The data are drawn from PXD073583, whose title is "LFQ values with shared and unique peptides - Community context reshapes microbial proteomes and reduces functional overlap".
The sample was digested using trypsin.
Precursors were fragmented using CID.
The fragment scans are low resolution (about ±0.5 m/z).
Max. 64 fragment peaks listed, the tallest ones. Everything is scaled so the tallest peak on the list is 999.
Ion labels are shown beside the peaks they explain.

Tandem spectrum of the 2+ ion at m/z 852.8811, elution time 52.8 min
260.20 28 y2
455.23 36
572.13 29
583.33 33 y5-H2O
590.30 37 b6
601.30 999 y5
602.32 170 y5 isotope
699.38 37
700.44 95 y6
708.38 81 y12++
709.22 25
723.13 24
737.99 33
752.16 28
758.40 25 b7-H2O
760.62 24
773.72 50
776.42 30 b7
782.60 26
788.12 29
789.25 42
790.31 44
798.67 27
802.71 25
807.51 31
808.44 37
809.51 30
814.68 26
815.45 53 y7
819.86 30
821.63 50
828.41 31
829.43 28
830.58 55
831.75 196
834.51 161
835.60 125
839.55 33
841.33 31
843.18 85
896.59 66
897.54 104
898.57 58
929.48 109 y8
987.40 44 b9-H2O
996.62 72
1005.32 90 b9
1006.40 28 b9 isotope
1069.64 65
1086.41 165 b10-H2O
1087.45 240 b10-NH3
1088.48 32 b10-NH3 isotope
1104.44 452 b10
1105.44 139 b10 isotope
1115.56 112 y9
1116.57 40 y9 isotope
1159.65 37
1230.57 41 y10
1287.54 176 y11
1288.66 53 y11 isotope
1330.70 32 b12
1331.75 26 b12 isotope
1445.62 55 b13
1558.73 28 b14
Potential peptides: {"TGMQGDWNDVPEDIK": "confident"}
Molecular formula: C72H109N19O27S
Calculated mass: 1703.7461 Da
Intensity explained: 65%
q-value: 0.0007
Source protein: Fe-S cluster assembly protein SufB (SAMN02745229_02505, A0A1M5ZP73)
Taxon: Butyrivibrio fibrisolvens
Precursor neutral mass: 1703.748 Da
Residues whose order the peaks leave open: T1-M3, P11-E12